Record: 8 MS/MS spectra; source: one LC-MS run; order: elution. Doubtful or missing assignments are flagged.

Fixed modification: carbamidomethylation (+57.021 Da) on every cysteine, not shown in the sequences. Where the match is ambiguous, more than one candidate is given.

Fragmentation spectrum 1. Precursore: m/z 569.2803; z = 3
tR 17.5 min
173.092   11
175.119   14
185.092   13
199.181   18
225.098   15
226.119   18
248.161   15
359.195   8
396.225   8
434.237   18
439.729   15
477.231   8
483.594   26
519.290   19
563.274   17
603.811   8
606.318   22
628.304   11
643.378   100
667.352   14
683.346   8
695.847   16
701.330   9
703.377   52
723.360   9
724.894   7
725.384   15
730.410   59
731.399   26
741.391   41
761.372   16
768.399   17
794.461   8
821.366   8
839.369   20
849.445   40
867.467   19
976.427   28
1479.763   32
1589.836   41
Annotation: 248.161 y2 +TK, 643.378 y6, 730.410 y7 +S, 867.467 y8 +H, 434.237 y8^2, 839.369 b8, 976.427 b9 +H, 359.195 y3-NH3, 1479.763 y15-H3PO4, 226.119 b2-NH3, 628.304 b7-H3PO4, 741.391 b8-H3PO4, 439.729 b9-H3PO4^2, 563.274 precursor-H2O^3, 185.092 int. SP, 225.098 int. HS, 396.225 int. PAVQ
Proposed peptide: KNS[+79.9663]ASSAIHSPAVQTK
Probability: 30%
Alternative assignments: KNSAS[+79.9663]SAIHSPAVQTK [30%]; KNSASS[+79.9663]AIHSPAVQTK [25%]
Localization is not certain.

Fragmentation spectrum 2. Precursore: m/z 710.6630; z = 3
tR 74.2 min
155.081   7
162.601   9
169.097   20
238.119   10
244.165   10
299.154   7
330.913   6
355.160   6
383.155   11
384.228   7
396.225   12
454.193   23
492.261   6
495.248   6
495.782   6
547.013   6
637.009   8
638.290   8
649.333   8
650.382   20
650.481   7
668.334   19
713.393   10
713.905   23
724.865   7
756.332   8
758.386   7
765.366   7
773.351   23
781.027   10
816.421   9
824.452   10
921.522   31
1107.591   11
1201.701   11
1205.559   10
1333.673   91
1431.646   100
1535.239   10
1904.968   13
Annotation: 244.165 y2 +PK, 638.290 y5 +LNS[+79.9663], 495.248 y8^2 +THI, 1205.559 y10 +TD, 1431.646 y12 +PE, 773.351 y13^2 +N, 1333.673 y12-H3PO4, 816.421 y15-H3PO4^2, 383.155 b4-H2O, 454.193 b5-H2O, 169.097 int. PA, 396.225 int. PALN
Proposed peptide: ESSPALNPETDTHILNS[+79.9663]PK
Probability: 90%

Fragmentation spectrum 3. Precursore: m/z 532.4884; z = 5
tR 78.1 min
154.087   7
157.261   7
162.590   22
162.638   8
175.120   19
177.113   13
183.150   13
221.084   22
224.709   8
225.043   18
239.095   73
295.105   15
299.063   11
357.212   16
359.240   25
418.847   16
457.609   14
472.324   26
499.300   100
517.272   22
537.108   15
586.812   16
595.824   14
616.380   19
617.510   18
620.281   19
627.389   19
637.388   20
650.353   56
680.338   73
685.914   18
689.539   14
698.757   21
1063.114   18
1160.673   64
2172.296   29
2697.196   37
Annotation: 175.120 y1 +R, 499.300 y4 +PVQ, 627.389 y5 +K, 1160.673 y10, 637.388 y11^2 +L, 685.914 y12^2 +P, 457.609 y12^3, 595.824 b10-H3PO4^2
Proposed peptide: ERQES[+79.9663]LKHSLPLGSYLLKPVQR
Probability: 50%
Alternative assignments: ERQESLKHS[+79.9663]LPLGSYLLKPVQR [40%]
Localization is not certain.

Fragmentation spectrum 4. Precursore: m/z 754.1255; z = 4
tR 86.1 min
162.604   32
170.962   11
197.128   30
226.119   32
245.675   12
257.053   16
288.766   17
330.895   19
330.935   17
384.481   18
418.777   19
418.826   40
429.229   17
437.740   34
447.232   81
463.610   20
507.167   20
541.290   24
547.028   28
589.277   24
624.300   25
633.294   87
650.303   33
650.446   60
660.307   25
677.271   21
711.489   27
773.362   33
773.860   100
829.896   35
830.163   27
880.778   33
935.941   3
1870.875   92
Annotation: 447.232 y4, 633.294 y6 +AD, 437.740 y8^2 +IK, 660.307 y13^2, 773.362 y15^2 +PE, 829.896 y16^2 +L, 1870.875 y18 +PD, 935.941 y18^2, 624.300 y18^3, 429.229 y8-NH3^2, 226.119 b2-H2O
Proposed peptide: DKMLEVLGEKPDLPEGASDDIKADASNR
Probability: 90%

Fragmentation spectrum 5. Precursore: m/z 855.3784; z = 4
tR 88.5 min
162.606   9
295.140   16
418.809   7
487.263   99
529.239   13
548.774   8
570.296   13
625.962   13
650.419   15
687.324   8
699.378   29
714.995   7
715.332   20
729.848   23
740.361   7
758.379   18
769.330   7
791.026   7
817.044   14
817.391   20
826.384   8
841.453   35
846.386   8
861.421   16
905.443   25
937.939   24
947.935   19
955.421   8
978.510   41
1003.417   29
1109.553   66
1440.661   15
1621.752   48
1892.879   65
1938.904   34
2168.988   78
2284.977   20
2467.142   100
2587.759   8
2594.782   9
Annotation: 487.263 y5, 769.330 y7 +TT[+79.9663], 1003.417 y9 +FS, 699.378 b6, 841.453 b8 +AA, 978.510 b9 +H, 1109.553 b10 +M, 729.848 b13^2 +PHD, 1621.752 b14 +Y, 570.296 y6-H3PO4, 758.379 y8-H3PO4, 905.443 y9-H3PO4, 846.386 b15-NH3^2, 1892.879 b17-H3PO4, 2284.977 b21-H2O
Proposed peptide: RVTINDAAHMPHDYSTT[+79.9663]PGGTLFSTT[+79.9663]PGGTR
Probability: 45%
Alternative assignments: RVTINDAAHMPHDYSTTPGGT[+79.9663]LFSTT[+79.9663]PGGTR [15%]; RVTINDAAHMPHDYST[+79.9663]TPGGTLFSTT[+79.9663]PGGTR [10%]; RVTINDAAHMPHDYS[+79.9663]TTPGGTLFSTT[+79.9663]PGGTR [10%]
Localization is not certain.

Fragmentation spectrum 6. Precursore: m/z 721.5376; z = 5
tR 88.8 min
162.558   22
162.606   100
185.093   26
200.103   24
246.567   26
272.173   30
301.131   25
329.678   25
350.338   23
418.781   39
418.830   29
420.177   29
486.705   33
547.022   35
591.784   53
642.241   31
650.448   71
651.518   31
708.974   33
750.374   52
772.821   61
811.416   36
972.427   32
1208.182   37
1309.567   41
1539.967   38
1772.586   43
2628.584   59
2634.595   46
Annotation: 272.173 y2 +PR, 772.821 y15^2, 301.131 b2 +YH, 486.705 b8^2, 591.784 b10^2 +PL, 420.177 b3-H2O
Proposed peptide: YHHHPGQDPLKEFVQFVCSDGSGQASGQHTPR
Probability: 60%

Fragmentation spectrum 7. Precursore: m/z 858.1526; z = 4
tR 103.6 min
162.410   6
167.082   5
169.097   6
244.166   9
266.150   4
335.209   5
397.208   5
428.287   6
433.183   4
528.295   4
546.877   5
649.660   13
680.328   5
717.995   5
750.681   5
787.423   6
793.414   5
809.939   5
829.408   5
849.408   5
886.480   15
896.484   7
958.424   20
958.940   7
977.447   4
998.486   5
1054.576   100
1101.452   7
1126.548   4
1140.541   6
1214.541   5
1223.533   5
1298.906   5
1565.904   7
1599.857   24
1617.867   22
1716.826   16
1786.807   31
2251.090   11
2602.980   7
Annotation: 244.166 y2 +PK, 787.423 y7, 886.480 y8 +V, 1054.576 y10 +PA, 1101.452 b9, 1214.541 b10 +L, 1786.807 b15, 958.424 b16^2 +E, 169.097 int. PA, 397.208 int. PAVE
Proposed peptide: GQREEEQEDLTKDLDEPS[+79.9663]PVPAVEEATLPK
Probability: 90%

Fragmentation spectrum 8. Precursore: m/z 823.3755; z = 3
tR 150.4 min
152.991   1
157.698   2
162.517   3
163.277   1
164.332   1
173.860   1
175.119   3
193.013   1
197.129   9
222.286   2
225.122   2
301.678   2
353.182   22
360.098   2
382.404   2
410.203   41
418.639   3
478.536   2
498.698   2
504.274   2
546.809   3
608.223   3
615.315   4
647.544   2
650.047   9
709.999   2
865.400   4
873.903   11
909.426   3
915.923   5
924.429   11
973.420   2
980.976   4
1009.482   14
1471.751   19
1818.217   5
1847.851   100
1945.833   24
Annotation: 175.119 y1 +R, 504.274 y4 +SLE, 1945.833 y16, 973.420 y16^2, 225.122 b2 +[-17.0265]-QI, 353.182 b3 +Q, 410.203 b4 +G, 615.315 y5-H2O, 1471.751 y13-H3PO4, 873.903 y15-H3PO4^2, 1847.851 y16-H3PO4, 924.429 y16-H3PO4^2, 980.976 y17-H3PO4^2, 1009.482 y18-H3PO4^2, 197.129 a2
Proposed peptide: [-17.0265]-QIQGLTCDLESLRGS[+79.9663]NESLER
Probability: 50%
Alternative assignments: [-17.0265]-QIQGLTCDLES[+79.9663]LRGSNESLER [40%]
Localization is not certain.

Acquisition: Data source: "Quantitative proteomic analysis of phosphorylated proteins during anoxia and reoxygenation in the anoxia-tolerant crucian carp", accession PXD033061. The sample material stems from Carassius carassius. Experimental condition: material: brain; extract: phosphopeptides (TiO2 enrichment). Proteins were subjected to digestion with trypsin. Instrument used: Q Exactive.